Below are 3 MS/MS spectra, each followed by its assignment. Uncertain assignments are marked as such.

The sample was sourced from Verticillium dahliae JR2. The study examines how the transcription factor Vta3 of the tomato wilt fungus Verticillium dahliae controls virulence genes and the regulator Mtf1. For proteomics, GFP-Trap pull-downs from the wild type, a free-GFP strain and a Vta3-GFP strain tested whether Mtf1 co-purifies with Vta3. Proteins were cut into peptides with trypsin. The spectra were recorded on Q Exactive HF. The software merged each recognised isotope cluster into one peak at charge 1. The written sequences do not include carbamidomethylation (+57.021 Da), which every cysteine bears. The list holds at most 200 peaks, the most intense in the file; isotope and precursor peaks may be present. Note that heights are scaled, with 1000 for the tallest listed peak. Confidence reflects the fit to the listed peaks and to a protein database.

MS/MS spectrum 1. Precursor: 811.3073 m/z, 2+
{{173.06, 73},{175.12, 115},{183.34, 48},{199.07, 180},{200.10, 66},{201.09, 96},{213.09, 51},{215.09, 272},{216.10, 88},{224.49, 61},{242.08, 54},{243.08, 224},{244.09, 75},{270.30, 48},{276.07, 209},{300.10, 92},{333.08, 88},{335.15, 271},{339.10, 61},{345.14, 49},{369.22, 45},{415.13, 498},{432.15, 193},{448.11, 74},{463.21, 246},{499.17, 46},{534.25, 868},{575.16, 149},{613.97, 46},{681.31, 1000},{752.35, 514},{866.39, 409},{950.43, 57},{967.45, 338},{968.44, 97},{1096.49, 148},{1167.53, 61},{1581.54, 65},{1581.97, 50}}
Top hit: no peptide assigned
Observed mass: 1620.600 Da

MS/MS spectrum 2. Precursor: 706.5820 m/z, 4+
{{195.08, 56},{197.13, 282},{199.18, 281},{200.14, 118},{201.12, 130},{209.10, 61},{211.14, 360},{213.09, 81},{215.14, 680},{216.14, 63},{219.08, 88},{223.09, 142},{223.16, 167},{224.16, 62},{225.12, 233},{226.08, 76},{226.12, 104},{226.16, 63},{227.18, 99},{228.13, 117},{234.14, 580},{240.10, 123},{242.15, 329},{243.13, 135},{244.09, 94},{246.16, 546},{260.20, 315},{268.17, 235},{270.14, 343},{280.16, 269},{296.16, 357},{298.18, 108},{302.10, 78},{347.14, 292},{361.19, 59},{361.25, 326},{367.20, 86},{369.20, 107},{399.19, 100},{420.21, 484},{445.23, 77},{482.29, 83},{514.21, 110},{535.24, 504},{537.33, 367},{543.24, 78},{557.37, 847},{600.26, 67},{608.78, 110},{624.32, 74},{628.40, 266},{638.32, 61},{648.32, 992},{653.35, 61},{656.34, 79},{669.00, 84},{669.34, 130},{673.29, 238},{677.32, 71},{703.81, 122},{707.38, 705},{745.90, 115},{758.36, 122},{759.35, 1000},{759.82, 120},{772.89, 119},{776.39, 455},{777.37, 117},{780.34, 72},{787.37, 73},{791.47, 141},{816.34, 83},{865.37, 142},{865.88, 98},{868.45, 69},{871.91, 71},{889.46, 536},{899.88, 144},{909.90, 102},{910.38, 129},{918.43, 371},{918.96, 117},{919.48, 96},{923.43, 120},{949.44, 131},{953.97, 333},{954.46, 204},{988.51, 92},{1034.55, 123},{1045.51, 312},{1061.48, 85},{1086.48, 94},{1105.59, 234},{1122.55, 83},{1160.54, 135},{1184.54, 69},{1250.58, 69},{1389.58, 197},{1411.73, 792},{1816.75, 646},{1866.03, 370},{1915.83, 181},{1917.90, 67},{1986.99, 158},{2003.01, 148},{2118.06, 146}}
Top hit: no reliable match
Observed mass: 2822.299 Da

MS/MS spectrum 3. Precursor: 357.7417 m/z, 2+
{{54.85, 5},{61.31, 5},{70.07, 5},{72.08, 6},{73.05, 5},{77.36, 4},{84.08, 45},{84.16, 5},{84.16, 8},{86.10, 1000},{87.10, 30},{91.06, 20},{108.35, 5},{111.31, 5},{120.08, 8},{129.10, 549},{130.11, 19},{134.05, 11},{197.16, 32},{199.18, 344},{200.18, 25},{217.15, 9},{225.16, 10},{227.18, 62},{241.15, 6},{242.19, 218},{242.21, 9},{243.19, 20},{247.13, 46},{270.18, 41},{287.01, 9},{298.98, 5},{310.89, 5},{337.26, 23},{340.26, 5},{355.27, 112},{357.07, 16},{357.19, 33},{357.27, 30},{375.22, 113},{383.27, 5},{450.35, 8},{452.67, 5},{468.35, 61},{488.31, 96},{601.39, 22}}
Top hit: none found
Observed mass: 713.469 Da